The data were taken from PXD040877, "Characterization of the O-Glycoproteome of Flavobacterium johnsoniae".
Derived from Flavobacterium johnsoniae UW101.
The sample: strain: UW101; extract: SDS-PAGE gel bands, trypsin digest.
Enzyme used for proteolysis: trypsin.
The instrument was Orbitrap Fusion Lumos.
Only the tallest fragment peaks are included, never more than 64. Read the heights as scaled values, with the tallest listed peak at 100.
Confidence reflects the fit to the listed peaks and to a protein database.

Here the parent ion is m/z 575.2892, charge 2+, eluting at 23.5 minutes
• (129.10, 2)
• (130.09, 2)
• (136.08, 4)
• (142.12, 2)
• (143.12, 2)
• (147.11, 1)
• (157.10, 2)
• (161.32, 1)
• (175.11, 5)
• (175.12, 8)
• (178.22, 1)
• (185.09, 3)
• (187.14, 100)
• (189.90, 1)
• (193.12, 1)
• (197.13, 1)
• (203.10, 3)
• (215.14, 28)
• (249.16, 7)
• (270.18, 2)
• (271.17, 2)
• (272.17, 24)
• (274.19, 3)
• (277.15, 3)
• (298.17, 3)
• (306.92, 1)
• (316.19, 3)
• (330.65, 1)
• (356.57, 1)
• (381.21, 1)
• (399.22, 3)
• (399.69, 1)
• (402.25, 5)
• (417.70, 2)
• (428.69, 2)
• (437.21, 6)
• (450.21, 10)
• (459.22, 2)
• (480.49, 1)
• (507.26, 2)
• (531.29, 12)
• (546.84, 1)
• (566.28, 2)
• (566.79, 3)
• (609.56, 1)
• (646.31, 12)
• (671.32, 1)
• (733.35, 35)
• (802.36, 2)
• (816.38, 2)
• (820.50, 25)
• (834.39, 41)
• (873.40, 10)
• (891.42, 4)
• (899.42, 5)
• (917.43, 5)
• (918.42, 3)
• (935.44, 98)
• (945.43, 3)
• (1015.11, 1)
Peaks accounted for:
175.12 → y1 +R
274.19 → y2 +V
402.25 → y3 +Q
531.29 → y4 +E
646.31 → y5 +D
733.35 → y6 +S
834.39 → y7 +T
417.70 → y7^2
935.44 → y8 +T
215.14 → b2 +TL
316.19 → b3 +T
816.38 → y7-18
917.43 → y8-18
918.42 → y8-17
459.22 → y8-18^2
197.13 → b2-18
298.17 → b3-18
399.22 → b4-18
187.14 → a2
566.28 → p-18^2
175.11 → internal TT-28
185.09 → internal TT-18
203.10 → internal TT
566.79 → p-18^2+i
Suggested sequence: TLTTSDEQVR - very strong, 99%
Chemical formula: C46H80N14O20; Calculated mass: 1148.5673 Da; Mass error: -3.0 ppm; Intensity explained: 74%; Bonds covered: 8 of 9; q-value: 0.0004; Protein match: Cytochrome c oxidase, subunit III (Fjoh_1659, A5FJD1); Position in protein: 4-13; Taxon: Flavobacterium johnsoniae; Specificity: one end was not made by the enzyme; Residues the ladder does not order: T1-L2